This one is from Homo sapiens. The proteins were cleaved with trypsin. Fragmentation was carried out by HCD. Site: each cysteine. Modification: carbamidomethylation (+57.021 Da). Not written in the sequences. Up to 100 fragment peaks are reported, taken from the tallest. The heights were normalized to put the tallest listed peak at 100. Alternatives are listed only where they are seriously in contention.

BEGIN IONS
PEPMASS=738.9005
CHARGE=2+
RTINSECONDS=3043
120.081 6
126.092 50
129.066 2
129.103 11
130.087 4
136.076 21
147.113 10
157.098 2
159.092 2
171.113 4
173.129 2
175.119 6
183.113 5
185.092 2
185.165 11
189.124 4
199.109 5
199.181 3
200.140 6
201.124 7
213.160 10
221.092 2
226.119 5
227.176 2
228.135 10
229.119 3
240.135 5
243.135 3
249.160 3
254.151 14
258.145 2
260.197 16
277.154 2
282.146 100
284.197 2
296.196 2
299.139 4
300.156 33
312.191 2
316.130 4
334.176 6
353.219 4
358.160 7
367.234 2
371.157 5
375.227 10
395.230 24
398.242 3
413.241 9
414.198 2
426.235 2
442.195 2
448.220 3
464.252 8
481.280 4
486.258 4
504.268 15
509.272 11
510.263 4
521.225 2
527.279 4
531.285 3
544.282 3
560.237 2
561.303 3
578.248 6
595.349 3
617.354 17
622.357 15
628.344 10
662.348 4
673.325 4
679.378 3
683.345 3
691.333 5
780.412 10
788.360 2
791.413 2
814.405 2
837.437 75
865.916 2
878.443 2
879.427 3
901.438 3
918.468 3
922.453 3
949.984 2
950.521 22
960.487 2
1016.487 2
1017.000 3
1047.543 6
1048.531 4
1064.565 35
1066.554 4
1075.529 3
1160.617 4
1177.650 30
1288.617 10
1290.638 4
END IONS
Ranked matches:
- (ac)-EKLNIGYIEDLK (confidence 0.75)
- EK(ac)LNIGYIEDLK (confidence 0.15)
The peaks do not settle the modification site.
Neutral mass: 1475.786 Da
Fragment annotation for the leading candidate:
129.103,y1-H2O
130.087,y1-NH3
136.076,Imm-Y
147.113,y1
171.113,int. IG
200.140,int. LN-CO
201.124,int. DL-CO
221.092,int. GY
228.135,int. LN
229.119,int. DL
243.135,int. IE
249.160,int. YI-CO
260.197,y2
277.154,int. YI
282.146,b2-H2O
300.156,b2
334.176,int. IGY
358.160,int. IED
375.227,y3
395.230,b3-H2O
398.242,int. LNIG
413.241,b3
448.220,int. NIGY
486.258,y4-H2O
504.268,y4
509.272,b4-H2O
510.263,b4-NH3
521.225,int. YIED
527.279,b4
617.354,y5
622.357,b5-H2O
679.378,b6-H2O
780.412,y6
837.437,y7
950.521,y8
1047.543,y9-NH3
1064.565,y9
1160.617,y10-NH3
1177.650,y10